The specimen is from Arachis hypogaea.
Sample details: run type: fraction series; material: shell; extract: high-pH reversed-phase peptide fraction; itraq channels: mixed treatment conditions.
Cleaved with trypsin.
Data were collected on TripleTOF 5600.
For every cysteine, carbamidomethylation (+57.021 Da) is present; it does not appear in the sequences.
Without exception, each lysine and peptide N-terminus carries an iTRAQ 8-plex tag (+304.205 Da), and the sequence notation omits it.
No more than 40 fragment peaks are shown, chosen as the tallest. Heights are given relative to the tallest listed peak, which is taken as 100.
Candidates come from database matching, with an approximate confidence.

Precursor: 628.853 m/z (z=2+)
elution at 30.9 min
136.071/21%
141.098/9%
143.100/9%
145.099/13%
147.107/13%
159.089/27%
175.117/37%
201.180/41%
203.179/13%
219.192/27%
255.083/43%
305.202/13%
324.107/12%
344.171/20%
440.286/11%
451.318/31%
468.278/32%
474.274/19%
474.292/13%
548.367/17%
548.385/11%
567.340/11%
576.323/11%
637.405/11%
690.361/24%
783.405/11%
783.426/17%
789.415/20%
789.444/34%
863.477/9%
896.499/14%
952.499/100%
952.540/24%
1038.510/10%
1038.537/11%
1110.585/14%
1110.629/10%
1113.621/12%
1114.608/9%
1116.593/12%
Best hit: YVSELWR, probability 99%
Formula: C52[13C]7H89N14[15N]O15 | Calculated mass: 1255.6868 Da | Matched intensity: 29% | Cleavages seen: 5 of 6 | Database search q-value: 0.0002 | Order taken from the database: S3-E4
Fragment ions: 159.089 (immonium W); 175.117 (y1); 344.171 (y2-NH3); 440.286 (a1); 468.278 (b1); 474.274 (y3); 567.340 (b2); 690.361 (y5); 783.426 (b4); 789.415 (y6); 896.499 (b5)